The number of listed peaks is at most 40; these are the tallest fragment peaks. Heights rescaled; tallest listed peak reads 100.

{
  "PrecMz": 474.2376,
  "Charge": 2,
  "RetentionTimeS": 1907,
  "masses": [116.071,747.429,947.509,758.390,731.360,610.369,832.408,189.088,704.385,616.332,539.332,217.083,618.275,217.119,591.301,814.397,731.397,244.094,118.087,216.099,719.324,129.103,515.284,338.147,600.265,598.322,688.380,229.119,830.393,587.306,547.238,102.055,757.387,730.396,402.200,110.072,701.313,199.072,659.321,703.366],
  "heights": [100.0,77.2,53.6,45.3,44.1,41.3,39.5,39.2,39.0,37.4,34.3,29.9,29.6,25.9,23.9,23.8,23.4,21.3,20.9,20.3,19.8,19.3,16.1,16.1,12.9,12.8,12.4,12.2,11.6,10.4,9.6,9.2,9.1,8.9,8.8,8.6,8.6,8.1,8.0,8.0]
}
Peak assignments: 116.071 y1; 731.360 b7; 832.408 b8; 189.088 a2; 217.083 b2; 618.275 b6; 217.119 y2; 814.397 b8-H2O; 731.397 y7; 600.265 b6-H2O; 547.238 b5; 102.055 immonium E; 402.200 int SDKA; 199.072 b2-H2O; 703.366 a7
Proposed peptide: SESDKAITP - confident
PTMs: none; Monoisotopic mass: 946.4607 Da; Bond coverage: 5 of 8; Protein's organism: Homo sapiens

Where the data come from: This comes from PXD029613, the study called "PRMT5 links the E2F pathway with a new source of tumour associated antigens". Sample species: Homo sapiens. Immunopeptidomics of HLA class I peptides from HCT116 colon cancer cells treated with the PRMT5 inhibitor T1-44 or DMSO vehicle. The aim is to find retained-intron-derived peptides presented on MHC class I after PRMT5 inhibition. The sample: strain: HCT116; material: colon cancer cells. No enzymatic digestion preceded the measurement of these peptides. Measurements were performed with Orbitrap Fusion Lumos as the instrument.